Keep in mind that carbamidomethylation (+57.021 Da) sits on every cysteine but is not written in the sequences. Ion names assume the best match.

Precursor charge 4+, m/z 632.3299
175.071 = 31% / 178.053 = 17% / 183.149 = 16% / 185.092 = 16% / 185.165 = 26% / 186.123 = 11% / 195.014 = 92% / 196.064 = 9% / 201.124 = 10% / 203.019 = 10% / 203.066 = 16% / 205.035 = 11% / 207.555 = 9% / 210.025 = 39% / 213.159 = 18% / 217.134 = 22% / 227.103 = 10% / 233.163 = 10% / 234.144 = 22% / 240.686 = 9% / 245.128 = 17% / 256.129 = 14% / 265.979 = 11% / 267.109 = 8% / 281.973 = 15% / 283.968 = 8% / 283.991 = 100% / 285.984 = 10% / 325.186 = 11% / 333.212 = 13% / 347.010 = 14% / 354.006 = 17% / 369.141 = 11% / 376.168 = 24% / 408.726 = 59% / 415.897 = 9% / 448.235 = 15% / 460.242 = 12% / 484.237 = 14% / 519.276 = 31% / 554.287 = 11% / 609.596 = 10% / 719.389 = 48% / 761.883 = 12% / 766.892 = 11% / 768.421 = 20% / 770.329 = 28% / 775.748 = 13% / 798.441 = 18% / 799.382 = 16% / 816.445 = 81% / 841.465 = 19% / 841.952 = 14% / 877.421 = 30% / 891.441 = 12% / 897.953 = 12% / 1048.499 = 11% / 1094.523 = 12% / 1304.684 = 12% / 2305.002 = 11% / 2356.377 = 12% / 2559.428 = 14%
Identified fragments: 234.14 [y_2 +SK]; 333.21 [y_3 +V]; 448.24 [y_4 +D]; 519.28 [y_5 +A]; 719.39 [y_7 +SL]; 816.45 [y_8 +P]; 408.73 [y_8^2]; 1304.68 [y_12]; 203.07 [b_2 +DS]; 770.33 [b_7]; 1094.52 [b_10 +PIN]; 799.38 [b_14^2]; 798.44 [y_8-H2O]; 175.07 [a_2]; 325.19 [int PIN]; 376.17 [int PFM]; 484.24 [int PSLAD]
Assignment: DSTTVHEPINKPFMLPSLADVSK, 0.99
Modified residues: none | Elemental formula: C112H180N28O36S | Precursor mass error: +2.7 ppm | Intensity explained: 36% | Bonds covered: 11 of 22 | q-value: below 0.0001 | Protein match: Glutamyl-tRNA(Gln) amidotransferase subunit A, mitochondrial (QRSL1, Q9H0R6) | Precursor neutral mass: 2525.290 Da | Order not shown by the fragments: D1-S2, T3-E7, P8-N10, P12-M14, S17-L18, S22-K23

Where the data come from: Organisms in this study: Homo sapiens and Mus musculus. Cleavage enzyme: trypsin. Note that the instrument was Q Exactive.